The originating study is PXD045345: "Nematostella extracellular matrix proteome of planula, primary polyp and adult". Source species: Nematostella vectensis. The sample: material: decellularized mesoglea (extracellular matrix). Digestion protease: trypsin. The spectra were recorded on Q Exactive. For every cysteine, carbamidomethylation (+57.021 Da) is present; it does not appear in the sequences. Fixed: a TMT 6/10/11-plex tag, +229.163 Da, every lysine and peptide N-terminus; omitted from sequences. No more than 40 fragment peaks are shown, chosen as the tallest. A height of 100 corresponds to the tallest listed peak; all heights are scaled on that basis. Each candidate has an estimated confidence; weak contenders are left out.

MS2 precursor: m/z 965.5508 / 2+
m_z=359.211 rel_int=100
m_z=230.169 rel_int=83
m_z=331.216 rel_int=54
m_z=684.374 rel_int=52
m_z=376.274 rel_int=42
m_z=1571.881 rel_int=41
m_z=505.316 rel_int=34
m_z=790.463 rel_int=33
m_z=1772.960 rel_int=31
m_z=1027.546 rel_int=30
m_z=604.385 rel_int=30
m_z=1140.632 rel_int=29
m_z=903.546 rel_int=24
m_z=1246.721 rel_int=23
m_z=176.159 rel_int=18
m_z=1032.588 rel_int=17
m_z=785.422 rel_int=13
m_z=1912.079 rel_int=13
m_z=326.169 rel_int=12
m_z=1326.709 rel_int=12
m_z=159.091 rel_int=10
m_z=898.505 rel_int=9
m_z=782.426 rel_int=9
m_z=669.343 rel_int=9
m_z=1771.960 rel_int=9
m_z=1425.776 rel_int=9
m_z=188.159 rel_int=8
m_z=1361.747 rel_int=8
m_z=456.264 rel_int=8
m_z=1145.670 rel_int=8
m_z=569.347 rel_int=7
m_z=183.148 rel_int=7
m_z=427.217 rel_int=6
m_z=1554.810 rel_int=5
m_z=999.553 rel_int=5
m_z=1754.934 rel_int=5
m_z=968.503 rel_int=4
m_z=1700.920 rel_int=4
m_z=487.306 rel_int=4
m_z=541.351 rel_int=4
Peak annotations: 376.274: y1, 505.316: y2, 604.385: y3, 790.463: y4, 903.546: y5, 1032.588: y6, 1145.670: y7, 1246.721: y8, 1361.747: y9, 1571.881: y11, 359.211: b1, 456.264: b2, 569.347: b3, 684.374: b4, 785.422: b5, 898.505: b6, 1027.546: b7, 1140.632: b8, 1326.709: b9, 1425.776: b10, 1554.810: b11, 487.306: y2-H2O, 331.216: a1, 541.351: a3, 999.553: a7, 326.169: int. PLD, 427.217: int. PLDT, 669.343: int. PLDTLE, 159.091: imm W, 230.169: whole tag
Ranked matches:
* EPLDTLELWVEK (near certain)
Elemental formula: C84[13C]8H146N16[15N]2O26; Calculated mass: 1929.0865 Da; Backbone bonds with an ion: 11 of 11